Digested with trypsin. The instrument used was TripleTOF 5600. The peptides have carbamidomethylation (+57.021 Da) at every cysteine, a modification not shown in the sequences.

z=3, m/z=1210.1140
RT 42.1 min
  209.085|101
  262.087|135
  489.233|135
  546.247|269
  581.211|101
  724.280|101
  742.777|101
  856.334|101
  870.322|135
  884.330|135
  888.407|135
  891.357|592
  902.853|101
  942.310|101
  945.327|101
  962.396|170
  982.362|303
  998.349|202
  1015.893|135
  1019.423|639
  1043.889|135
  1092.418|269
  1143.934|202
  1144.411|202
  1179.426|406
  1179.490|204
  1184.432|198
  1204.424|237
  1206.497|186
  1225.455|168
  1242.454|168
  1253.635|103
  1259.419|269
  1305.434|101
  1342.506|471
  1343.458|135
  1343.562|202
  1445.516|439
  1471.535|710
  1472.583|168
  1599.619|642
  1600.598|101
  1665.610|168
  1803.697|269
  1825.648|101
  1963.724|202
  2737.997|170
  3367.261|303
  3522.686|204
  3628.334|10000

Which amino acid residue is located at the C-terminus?
R, that is, arginine.

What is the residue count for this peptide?
It contains 31 residues.

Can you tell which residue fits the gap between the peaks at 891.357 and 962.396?
Here the gap is 71.039, a match for alanine (A) with its residue mass of 71.037.

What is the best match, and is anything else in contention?
TCPNNHCCSQWGYCGFGAEYCGAGCQGGPCR, 0.99

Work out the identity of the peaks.
262.09 b2, 489.23 y4, 546.25 y5, 724.28 b6, 742.78 b12-H2O++, 884.33 b7, 891.36 y8, 962.40 y9, 982.36 y18++, 1019.42 y10, 1043.89 b17++, 1092.42 y20++, 1143.93 b19++, 1179.43 y11, 1204.42 precursor-NH3+++, 1225.46 b20++, 1259.42 b10, 1342.51 y12, 1445.52 b11, 1471.54 y13, 1599.62 y15, 1665.61 b13, 1803.70 y17, 1825.65 b14, 1963.72 y18, 2738.00 b23, 3367.26 y29, 3628.33 precursor

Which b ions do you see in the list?
b2, b6, b7, b10, b11, b13, b14, b17, b19, b20 and b23.

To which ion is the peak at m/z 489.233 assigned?
m/z 489.233 is due to y4, that is, the last 4 residues (GPCR), charge 1+.

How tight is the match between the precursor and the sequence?
The mass error is +1.5 ppm, as the calculated m/z is 1210.1122.